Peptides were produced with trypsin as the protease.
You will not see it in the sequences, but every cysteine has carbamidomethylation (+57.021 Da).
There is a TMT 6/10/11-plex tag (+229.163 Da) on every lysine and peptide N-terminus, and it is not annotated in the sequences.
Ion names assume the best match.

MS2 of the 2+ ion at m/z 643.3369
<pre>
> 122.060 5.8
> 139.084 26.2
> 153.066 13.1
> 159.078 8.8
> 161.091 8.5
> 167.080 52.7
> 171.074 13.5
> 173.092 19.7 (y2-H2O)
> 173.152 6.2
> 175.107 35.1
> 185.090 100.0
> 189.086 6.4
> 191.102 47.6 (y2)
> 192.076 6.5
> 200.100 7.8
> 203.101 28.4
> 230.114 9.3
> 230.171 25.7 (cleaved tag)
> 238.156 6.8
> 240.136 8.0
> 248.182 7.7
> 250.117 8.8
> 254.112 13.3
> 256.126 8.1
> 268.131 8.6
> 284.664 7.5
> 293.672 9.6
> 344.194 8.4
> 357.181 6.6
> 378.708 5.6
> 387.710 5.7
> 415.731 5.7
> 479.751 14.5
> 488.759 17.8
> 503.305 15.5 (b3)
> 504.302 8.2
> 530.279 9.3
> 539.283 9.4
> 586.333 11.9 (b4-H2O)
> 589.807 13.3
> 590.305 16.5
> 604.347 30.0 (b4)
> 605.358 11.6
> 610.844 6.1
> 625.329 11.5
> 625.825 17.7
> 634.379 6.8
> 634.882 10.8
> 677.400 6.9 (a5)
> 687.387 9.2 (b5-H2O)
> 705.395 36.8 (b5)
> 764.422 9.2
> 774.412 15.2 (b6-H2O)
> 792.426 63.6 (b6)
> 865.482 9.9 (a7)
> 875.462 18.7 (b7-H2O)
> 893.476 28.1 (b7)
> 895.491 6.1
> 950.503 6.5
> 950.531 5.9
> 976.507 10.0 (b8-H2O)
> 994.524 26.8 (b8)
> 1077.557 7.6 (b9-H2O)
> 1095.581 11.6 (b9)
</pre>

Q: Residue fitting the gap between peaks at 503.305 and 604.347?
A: The gap amounts to 101.042; the matching residue is threonine (T) at residue mass 101.048.

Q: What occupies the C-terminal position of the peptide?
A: Alanine (A)

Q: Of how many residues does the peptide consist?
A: Number of residues: 11.

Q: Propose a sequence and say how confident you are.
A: ATTTTSTTTTA
How sure: 99%

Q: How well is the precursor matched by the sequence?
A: The theoretical value, m/z 643.3379, yields a relative error of -1.5 ppm.